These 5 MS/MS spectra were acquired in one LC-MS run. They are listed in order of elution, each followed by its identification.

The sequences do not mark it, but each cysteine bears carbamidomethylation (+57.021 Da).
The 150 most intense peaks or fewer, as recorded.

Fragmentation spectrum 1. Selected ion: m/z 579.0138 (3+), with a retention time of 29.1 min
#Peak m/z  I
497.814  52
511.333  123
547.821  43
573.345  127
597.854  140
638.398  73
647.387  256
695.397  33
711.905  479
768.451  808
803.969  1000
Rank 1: KAIEVAETVRPVPGLR, fairly confident
Ion assignments: 638.398 y6 | 497.814 y9++ | 711.905 y13++ | 768.451 y14++ | 803.969 y15++ | 597.854 b11++ | 647.387 b12++ | 573.345 prec-NH3+++

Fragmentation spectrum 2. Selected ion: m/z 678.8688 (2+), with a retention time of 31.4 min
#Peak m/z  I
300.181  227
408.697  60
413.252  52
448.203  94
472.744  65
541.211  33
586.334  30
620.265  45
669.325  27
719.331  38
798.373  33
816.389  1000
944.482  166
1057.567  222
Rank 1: WLLKPVGDGDTR, fairly confident
Ion assignments: 620.265 y6 | 719.331 y7 | 816.389 y8 | 408.697 y8++ | 944.482 y9 | 472.744 y9++ | 1057.567 y10 | 413.252 b3 | 798.373 y8-H2O

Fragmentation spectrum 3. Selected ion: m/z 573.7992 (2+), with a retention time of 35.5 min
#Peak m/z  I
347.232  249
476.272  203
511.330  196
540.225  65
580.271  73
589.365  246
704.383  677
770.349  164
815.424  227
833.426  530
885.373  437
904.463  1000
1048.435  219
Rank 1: ELAEDIESLK, confident
Ion assignments: 347.232 y3 | 476.272 y4 | 704.383 y6 | 833.426 y7 | 904.463 y8

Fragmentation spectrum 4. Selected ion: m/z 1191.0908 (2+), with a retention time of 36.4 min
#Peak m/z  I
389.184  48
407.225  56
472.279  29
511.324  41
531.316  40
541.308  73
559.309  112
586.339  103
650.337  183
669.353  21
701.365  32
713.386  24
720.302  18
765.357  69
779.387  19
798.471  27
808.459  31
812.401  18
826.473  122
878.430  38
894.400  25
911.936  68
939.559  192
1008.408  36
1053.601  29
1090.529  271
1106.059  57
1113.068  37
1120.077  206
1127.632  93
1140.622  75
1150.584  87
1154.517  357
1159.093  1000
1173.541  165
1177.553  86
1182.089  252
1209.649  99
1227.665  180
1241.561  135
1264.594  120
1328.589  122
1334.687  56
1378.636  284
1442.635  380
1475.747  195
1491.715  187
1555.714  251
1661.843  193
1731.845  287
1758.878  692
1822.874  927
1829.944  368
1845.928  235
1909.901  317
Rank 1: KLTESPGLINSSPYEDGWM[Oxidation]IK, confident
Ion assignments: 650.337 y5 | 765.357 y6 | 894.400 y7 | 1154.517 y9 | 1241.561 y10 | 1328.589 y11 | 1442.635 y12 | 1555.714 y13 | 1822.874 y16 | 911.936 y16++ | 1909.901 y17 | 472.279 b4 | 559.309 b5 | 713.386 b7 | 826.473 b8 | 939.559 b9 | 1053.601 b10 | 1140.622 b11 | 1227.665 b12 | 1731.845 b16 | 586.339 y5-CH4SO | 701.365 y6-CH4SO | 1090.529 y9-CH4SO | 1177.553 y10-CH4SO | 1264.594 y11-CH4SO | 1378.636 y12-CH4SO | 1491.715 y13-CH4SO | 1758.878 y16-CH4SO | 541.308 b5-H2O | 808.459 b8-H2O | 1209.649 b12-H2O | 531.316 a5 | 798.471 a8 | 1159.093 prec-CH4SO++ | 1182.089 prec-H2O++

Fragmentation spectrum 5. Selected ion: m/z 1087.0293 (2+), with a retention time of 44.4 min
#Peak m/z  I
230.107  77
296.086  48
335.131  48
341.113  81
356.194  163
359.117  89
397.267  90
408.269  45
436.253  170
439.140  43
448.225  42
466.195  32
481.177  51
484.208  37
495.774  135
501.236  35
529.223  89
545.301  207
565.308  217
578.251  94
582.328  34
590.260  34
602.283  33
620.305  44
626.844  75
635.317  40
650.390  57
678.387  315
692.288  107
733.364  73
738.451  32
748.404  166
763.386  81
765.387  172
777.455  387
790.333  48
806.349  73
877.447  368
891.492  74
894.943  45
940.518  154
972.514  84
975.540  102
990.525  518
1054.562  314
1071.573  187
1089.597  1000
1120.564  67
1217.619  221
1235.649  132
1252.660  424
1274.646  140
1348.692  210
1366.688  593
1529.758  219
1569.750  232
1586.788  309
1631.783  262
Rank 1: NPTPPAGIEIVYNYGLEDNP, fairly confident
Ion assignments: 635.317 b7 | 748.404 b8 | 877.447 b9 | 990.525 b10 | 1089.597 b11 | 1252.660 b12 | 1366.688 b13 | 1529.758 b14 | 1586.788 b15 | 790.333 y7-NH3 | 972.514 b10-H2O | 1071.573 b11-H2O | 1235.649 b12-NH3 | 1348.692 b13-H2O | 1569.750 b15-NH3 | 436.253 internal PPAGI

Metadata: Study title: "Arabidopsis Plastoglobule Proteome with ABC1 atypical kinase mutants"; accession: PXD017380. Derived from Arabidopsis thaliana. Conditions of this sample: strain: Col-0; time: 2.5 weeks growth; medium: soil, 16 hour photoperiod. Peptides were produced with trypsin as the protease. Instrument for these spectra: Q Exactive.